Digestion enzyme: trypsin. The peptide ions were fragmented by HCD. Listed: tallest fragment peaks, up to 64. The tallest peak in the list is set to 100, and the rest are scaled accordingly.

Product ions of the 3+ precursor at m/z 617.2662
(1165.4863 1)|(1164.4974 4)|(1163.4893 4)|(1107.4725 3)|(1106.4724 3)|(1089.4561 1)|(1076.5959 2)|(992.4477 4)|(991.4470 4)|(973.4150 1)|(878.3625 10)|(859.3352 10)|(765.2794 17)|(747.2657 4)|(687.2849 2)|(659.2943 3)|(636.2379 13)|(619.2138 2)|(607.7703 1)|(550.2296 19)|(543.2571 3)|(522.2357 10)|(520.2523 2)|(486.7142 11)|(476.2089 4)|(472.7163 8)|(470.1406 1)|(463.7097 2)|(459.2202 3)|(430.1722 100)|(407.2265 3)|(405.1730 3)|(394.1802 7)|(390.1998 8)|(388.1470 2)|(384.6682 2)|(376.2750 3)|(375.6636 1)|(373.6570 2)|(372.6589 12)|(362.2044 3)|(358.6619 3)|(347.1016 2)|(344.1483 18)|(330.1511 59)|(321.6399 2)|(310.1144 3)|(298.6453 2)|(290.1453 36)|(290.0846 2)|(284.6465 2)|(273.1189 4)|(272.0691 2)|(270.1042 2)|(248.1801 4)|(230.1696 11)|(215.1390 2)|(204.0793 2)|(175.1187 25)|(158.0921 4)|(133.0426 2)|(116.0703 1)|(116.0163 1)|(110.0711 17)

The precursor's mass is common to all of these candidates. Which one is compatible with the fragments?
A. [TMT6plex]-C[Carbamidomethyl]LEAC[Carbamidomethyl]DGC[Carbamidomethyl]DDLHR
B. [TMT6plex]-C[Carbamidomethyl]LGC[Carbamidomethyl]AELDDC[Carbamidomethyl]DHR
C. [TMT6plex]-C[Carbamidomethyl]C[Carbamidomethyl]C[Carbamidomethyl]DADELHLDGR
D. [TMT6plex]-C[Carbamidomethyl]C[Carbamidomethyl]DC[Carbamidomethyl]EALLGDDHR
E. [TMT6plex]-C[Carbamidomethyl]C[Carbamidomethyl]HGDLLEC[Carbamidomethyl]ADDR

E - [TMT6plex]-C[Carbamidomethyl]C[Carbamidomethyl]HGDLLEC[Carbamidomethyl]ADDR.

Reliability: 99%
Fragment ions:
175.1187 → y1
290.1453 → y2
405.1730 → y3
476.2089 → y4
636.2379 → y5
765.2794 → y6
878.3625 → y7
991.4470 → y8
1106.4724 → y9
1163.4893 → y10
390.1998 → b1
550.2296 → b2
687.2849 → b3
344.1483 → b3^2+
372.6589 → b4^2+
859.3352 → b5
430.1722 → b5^2+
486.7142 → b6^2+
543.2571 → b7^2+
607.7703 → b8^2+
158.0921 → y1-NH3
273.1189 → y2-NH3
388.1470 → y3-NH3
619.2138 → y5-NH3
747.2657 → y6-H2O
1089.4561 → y9-NH3
362.2044 → a1
522.2357 → a2
659.2943 → a3
310.1144 → HGD internal
347.1016 → C[Carbamidomethyl]AD internal
470.1406 → C[Carbamidomethyl]HGD internal
110.0711 → Imm-H
133.0426 → Imm-C(cam)
230.1696 → tag ion
992.4477 → y8 M+1
1107.4725 → y9 M+1
1164.4974 → y10 M+1